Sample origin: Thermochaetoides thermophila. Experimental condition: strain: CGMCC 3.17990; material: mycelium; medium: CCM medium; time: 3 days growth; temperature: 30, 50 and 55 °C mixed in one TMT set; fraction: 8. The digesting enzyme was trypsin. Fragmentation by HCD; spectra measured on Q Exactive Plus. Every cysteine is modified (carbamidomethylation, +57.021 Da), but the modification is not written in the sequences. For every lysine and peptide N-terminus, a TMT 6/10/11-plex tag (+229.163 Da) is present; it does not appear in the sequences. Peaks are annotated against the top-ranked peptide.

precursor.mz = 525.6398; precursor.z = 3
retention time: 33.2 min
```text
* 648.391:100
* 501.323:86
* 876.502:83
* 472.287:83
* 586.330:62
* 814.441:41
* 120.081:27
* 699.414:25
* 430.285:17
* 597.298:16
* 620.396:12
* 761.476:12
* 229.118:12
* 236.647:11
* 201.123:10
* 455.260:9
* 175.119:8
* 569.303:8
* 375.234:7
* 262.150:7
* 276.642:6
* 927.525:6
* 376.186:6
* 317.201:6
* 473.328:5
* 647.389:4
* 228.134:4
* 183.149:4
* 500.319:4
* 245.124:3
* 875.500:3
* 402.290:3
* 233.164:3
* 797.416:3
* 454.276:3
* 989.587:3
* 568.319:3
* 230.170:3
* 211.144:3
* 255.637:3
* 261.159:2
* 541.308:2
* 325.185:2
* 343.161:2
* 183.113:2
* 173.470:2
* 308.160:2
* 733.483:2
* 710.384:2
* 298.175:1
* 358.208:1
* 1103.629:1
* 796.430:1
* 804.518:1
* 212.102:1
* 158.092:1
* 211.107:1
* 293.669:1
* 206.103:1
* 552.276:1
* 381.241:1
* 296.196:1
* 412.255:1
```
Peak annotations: {"175.119": "y1", "262.150": "y2", "375.234": "y3", "472.287": "y4", "236.647": "y4 2+", "586.330": "y5", "293.669": "y5 2+", "699.414": "y6", "814.441": "y7", "927.525": "y8", "317.201": "b1", "430.285": "b2", "501.323": "b3", "648.391": "b4", "761.476": "b5", "876.502": "b6", "989.587": "b7", "1103.629": "b8", "158.092": "y1-NH3", "245.124": "y2-NH3", "358.208": "y3-NH3", "454.276": "y4-H2O", "455.260": "y4-NH3", "228.134": "y4-NH3 2+", "568.319": "y5-H2O", "569.303": "y5-NH3", "796.430": "y7-H2O", "797.416": "y7-NH3", "402.290": "a2", "473.328": "a3", "620.396": "a4", "733.483": "a5", "183.113": "internal-LS-H2O", "183.149": "internal-PL-CO", "201.123": "internal-LS", "211.144": "internal-PL", "212.102": "internal-NP", "229.118": "internal-LD", "233.164": "internal-FL-CO", "261.159": "internal-FL", "298.175": "internal-PLS", "325.185": "internal-INP", "343.161": "internal-DIN", "376.186": "internal-FLD", "120.081": "Imm-F", "230.170": "intact tag"}
Peptide call: SLAFLDINPLSR [very high]
Modified residues: only the fixed ones
Elemental formula: C69[13C]4H120N17[15N]O20
Monoisotopic mass: 1573.9031 Da
Error: -3.5 ppm
Backbone bonds with an ion: 11 of 11
Taxon: Chaetomium thermophilum
Neutral mass: 1573.898 Da